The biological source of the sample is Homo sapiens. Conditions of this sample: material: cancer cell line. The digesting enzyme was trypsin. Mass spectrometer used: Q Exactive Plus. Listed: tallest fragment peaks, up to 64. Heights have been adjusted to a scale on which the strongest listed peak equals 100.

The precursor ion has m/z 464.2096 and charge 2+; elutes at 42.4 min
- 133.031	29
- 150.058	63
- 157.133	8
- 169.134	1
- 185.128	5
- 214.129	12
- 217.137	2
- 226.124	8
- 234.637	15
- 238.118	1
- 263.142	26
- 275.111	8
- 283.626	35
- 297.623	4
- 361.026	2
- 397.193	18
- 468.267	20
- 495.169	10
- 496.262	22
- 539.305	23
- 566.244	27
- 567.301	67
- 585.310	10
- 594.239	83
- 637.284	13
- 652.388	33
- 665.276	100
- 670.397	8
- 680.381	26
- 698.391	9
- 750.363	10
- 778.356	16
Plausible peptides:
* RGS(+79.97)NVALM (prob. 0.99)
Modified residues: phosphorylation on S3; Bond coverage: 5 of 7; Protein: Tyrosine-protein phosphatase non-receptor type 7 (PTPN7, P35236); Location: 42-49; Taxon: Homo sapiens; Cleavage: one end was not made by the enzyme
Matched peaks:
y1: 150.058
y2: 263.142
b2: 214.129
b4: 495.169
b5: 594.239
b5²⁺: 297.623
b6: 665.276
b7: 778.356
b4-H3PO4: 397.193
b5-H3PO4: 496.262
b6-H3PO4: 567.301
b7-H3PO4: 680.381
a5: 566.244
a6: 637.284
a7: 750.363
internal-AL-CO: 157.133
internal-AL: 185.128